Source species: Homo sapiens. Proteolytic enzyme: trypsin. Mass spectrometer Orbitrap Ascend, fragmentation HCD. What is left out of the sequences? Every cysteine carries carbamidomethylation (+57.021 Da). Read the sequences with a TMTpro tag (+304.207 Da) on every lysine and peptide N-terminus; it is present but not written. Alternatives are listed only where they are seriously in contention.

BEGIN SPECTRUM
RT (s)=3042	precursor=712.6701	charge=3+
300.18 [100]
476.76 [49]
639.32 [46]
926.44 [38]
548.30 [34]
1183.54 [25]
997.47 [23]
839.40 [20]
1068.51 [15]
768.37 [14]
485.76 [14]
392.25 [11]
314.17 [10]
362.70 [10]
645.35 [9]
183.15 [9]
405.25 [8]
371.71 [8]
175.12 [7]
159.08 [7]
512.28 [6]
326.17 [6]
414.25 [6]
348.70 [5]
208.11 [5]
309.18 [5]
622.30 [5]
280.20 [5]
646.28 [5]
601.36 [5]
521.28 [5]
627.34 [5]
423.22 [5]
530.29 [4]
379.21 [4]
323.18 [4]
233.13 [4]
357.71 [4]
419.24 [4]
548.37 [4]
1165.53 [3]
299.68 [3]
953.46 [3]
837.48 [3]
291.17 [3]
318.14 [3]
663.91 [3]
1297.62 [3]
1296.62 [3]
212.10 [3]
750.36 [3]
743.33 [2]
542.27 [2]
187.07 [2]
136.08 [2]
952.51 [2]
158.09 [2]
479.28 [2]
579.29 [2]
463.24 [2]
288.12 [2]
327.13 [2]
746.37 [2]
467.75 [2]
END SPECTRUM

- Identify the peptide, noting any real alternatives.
  1. SSS[Phospho]PPIDAASAEPYGFR - strong

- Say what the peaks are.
  imm Y (136.08) | y1-NH3 (158.09) | internal AS (159.08) | y1 (175.12) | internal DA (187.07) | internal SAE (288.12) | internal PYG (318.14) | internal PID (326.17) | y3 (379.21) | b1 (392.25) | internal PPID (423.22) | b2 (479.28) | y4 (542.27) | b3-H3PO4 (548.30) | y5-NH3 (622.30) | y5 (639.32) | b4-H3PO4 (645.35) | b3 (646.28) | b4 (743.33) | y6-H2O (750.36) | y6 (768.37) | y7 (839.40) | y8 (926.44) | b6 (953.46) | y9 (997.47) | precursor++ (1068.51) | y11-H2O (1165.53) | y11 (1183.54) | y12 (1296.62) | y12 13C (1297.62)

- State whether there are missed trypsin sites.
  No, none.

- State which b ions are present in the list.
  b1, b2, b3, b4 and b6.

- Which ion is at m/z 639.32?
  m/z: 639.32 | Ion: y5 | Description: the last 5 residues (PYGFR), charge 1+